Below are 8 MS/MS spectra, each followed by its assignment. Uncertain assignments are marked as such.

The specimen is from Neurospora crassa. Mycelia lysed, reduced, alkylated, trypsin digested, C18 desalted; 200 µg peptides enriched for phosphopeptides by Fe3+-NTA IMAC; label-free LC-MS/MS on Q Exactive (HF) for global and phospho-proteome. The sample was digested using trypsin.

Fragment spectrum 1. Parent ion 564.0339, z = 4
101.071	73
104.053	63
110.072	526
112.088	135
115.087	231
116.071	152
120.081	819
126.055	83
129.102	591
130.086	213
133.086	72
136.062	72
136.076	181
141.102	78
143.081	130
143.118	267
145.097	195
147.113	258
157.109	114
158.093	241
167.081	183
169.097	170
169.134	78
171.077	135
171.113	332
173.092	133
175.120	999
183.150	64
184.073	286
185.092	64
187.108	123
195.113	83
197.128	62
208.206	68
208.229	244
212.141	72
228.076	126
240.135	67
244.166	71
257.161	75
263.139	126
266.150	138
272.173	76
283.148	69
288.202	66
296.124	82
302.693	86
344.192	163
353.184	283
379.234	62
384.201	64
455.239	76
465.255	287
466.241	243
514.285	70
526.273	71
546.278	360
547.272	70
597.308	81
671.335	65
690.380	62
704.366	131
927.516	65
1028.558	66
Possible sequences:
1. AASPEPS(ph)PAPPAIVALSAEEIR	35%
2. AAS(ph)PEPSPAPPAIVALSAEEIR	20%
The fragments leave the site open.
Interpreted peaks (best match): 112.088 = imm. R-17, 115.087 = a2, 143.081 = b2, 157.109 = y1-18, 158.093 = y1-17, 175.120 = y1, 288.202 = y2, 546.278 = y4, 704.366 = y6

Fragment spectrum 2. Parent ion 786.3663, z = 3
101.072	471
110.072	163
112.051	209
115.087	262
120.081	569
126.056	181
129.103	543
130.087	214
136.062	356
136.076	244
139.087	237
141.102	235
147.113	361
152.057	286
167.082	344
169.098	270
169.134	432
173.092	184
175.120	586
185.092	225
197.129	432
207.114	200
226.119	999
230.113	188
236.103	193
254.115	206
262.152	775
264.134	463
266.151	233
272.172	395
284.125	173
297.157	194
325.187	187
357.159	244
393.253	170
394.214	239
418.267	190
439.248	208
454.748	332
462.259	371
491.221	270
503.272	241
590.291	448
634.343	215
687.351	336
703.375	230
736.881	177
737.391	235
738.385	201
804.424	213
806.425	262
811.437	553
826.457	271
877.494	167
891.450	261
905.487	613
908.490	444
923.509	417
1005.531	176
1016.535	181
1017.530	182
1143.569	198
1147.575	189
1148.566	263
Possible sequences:
1. EATQS(ph)PVLTPSSSTSTLVNDSR	20%
2. EATQSPVLTPSSS(ph)TSTLVNDSR	20%
3. EATQSPVLTPSS(ph)STSTLVNDSR	15%
4. EATQSPVLTPSSST(ph)STLVNDSR	15%
The fragments leave the site open.
Interpreted peaks (best match): 101.072 = imm. Q, 173.092 = a2, 175.120 = y1, 262.152 = y2, 284.125 = b3-18, 491.221 = y4, 590.291 = y5, 703.375 = y6, 804.424 = y7, 891.450 = y8, 1148.566 = y11-18

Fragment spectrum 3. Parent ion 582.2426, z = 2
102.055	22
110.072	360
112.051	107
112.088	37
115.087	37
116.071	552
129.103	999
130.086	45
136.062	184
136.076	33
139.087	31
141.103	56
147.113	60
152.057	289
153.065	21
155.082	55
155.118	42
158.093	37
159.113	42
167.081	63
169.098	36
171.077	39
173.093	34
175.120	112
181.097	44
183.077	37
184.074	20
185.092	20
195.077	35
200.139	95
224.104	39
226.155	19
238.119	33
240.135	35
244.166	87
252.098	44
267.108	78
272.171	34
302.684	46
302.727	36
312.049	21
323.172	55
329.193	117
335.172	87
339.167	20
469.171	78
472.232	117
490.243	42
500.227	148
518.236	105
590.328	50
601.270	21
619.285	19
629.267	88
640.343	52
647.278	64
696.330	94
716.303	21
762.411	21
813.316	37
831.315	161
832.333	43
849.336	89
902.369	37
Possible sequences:
1. M(ox)S(ph)SATGSLTGR	65%
2. M(ox)SS(ph)ATGSLTGR	25%
The fragments leave the site open.
Interpreted peaks (best match): 112.088 = imm. R-17, 158.093 = y1-17, 175.120 = y1, 590.328 = y6, 762.411 = y8

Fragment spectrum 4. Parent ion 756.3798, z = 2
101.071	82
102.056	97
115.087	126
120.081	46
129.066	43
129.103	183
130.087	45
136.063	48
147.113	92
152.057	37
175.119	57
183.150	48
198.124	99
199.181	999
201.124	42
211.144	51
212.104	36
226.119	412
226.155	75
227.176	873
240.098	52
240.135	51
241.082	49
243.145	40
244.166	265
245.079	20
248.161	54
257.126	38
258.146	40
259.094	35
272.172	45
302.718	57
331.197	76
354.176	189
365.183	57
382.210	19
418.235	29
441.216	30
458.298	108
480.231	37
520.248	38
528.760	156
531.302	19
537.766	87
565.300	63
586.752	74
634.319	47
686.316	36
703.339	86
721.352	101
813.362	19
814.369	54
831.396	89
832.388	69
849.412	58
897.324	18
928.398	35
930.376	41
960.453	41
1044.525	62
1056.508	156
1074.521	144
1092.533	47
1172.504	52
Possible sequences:
1. LIIPQQSS(ph)FSSPK	85%
2. LIIPQQS(ph)SFSSPK	10%
The fragments leave the site open.
Modifications: phosphorylation on S8 | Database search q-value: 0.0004 | Stretches of unproven order: P4-S8
Interpreted peaks (best match): 101.071 = imm. Q, 120.081 = imm. F, 129.103 = y1-18, 130.087 = y1-17, 147.113 = y1, 183.150 = internal IP-28, 198.124 = internal PQ-28, 199.181 = a2, 211.144 = internal IP, 226.119 = internal PQ, 226.155 = y2-18, 227.176 = b2, 244.166 = y2, 257.126 = internal QQ, 331.197 = y3, 354.176 = internal PQQ, 418.235 = y4, 537.766 = y10-98^2, 565.300 = y5, 586.752 = y10^2, 634.319 = y6-98, 721.352 = y7-98, 849.412 = y8-98, 1074.521 = y10-98, 1172.504 = y10

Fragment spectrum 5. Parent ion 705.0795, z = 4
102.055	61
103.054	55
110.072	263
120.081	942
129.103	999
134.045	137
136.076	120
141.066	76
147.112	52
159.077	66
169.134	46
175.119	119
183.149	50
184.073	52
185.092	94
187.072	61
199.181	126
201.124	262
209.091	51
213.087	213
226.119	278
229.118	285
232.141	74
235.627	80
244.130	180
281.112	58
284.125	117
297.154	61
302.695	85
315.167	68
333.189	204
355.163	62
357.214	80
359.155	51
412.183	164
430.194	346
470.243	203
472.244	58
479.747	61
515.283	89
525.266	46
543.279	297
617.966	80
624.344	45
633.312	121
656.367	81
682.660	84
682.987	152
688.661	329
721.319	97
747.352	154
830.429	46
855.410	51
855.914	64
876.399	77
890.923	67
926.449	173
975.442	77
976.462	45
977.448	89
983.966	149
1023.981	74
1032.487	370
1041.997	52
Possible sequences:
1. ADKDIIPDAAIRHS(ph)QETENYHTGR	95%
Modifications: phosphorylation on S14 | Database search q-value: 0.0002 | Stretches of unproven order: A1-D2, P7-D8, A9-S14, Q15-E16
Interpreted peaks: 102.055 = imm. E, 110.072 = imm. H, 136.076 = imm. Y, 159.077 = a2, 175.119 = y1, 187.072 = b2, 232.141 = y2, 235.627 = y4^2, 284.125 = internal PDA, 297.154 = b3-18, 315.167 = b3, 333.189 = y3, 355.163 = internal PDAA, 357.214 = internal KDI, 359.155 = internal DKD, 412.183 = y10^3, 430.194 = b4, 470.243 = y4, 472.244 = internal DKDI, 515.283 = a5, 525.266 = b5-18, 543.279 = b5, 624.344 = internal PDAAIR, 633.312 = y5, 656.367 = b6, 721.319 = y18^3, 747.352 = y6, 855.410 = y14-98^2, 855.914 = y14-98^2 iso1, 876.399 = y7, 890.923 = y15-98^2, 926.449 = y16-98^2, 975.442 = y16^2, 977.448 = y8, 983.966 = y17-98^2, 1032.487 = y18-98^2

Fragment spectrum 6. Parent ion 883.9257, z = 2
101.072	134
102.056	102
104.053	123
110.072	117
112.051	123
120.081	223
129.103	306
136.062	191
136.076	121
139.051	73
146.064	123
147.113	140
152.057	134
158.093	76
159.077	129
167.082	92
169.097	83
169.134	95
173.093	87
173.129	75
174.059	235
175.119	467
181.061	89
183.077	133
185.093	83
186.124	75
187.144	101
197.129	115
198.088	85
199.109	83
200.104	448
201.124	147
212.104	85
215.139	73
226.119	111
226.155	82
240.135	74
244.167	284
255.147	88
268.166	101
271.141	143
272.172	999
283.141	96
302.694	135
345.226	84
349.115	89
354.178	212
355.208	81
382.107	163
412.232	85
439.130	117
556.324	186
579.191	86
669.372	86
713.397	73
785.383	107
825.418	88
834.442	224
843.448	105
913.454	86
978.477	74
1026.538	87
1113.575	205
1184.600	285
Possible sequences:
1. AQATIASLQNDAAS(ph)GLR	75%
2. AQATIAS(ph)LQNDAASGLR	25%
The fragments leave the site open.
Interpreted peaks (best match): 101.072 = imm. Q, 158.093 = y1-17, 175.119 = y1, 183.077 = b2-17, 200.104 = b2, 271.141 = b3, 345.226 = y3, 354.178 = b4-18, 556.324 = y6-98, 785.383 = y8-98, 913.454 = y9-98, 1026.538 = y10-98, 1113.575 = b11, 1184.600 = b12

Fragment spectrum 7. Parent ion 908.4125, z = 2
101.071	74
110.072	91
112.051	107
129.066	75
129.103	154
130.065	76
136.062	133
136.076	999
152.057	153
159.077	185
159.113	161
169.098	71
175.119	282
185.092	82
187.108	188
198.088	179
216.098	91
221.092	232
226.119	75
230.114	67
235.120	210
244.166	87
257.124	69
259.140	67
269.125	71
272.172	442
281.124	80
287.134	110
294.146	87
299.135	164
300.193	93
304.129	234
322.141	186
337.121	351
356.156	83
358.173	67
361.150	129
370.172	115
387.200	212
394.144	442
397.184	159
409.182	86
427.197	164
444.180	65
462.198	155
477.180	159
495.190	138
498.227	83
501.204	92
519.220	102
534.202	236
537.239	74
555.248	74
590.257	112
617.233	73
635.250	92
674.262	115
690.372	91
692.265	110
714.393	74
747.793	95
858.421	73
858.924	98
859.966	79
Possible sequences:
1. SVLADS(ph)SSQFGAAKPDR	50%
2. SVLADSSS(ph)QFGAAKPDR	20%
3. SVLADSS(ph)SQFGAAKPDR	15%
The fragments leave the site open.
Interpreted peaks (best match): 101.071 = imm. Q, 159.113 = a2, 169.098 = b2-18, 175.119 = y1, 187.108 = b2, 300.193 = b3, 370.172 = y3-17, 387.200 = y3, 635.250 = b6-18, 714.393 = y7

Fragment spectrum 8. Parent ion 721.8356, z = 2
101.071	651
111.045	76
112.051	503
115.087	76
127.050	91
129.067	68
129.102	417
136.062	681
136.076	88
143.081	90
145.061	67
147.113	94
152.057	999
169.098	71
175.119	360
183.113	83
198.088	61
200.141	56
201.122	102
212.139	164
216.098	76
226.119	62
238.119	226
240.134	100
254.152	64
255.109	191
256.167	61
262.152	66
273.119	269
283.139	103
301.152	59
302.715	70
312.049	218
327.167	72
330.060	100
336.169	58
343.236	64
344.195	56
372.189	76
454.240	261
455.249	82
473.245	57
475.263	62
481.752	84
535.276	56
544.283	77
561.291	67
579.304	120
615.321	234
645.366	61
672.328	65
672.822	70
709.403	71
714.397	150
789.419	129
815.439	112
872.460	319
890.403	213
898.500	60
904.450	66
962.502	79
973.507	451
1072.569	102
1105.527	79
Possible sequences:
1. GSQVTGTVAS(ph)NVSR	98%
Modifications: phosphorylation on S10 | Stretches of unproven order: G1-S2, T5-S10, N11-V12
Interpreted peaks: 101.071 = imm. Q, 127.050 = b2-18, 145.061 = b2, 175.119 = y1, 255.109 = b3-18, 262.152 = y2, 273.119 = b3, 283.139 = internal NVS-18, 301.152 = internal NVS, 344.195 = y3-17, 372.189 = b4, 475.263 = y4, 544.283 = y5-98, 615.321 = y6-98, 714.397 = y7-98, 815.439 = y8-98, 872.460 = y9-98, 973.507 = y10-98, 1072.569 = y11-98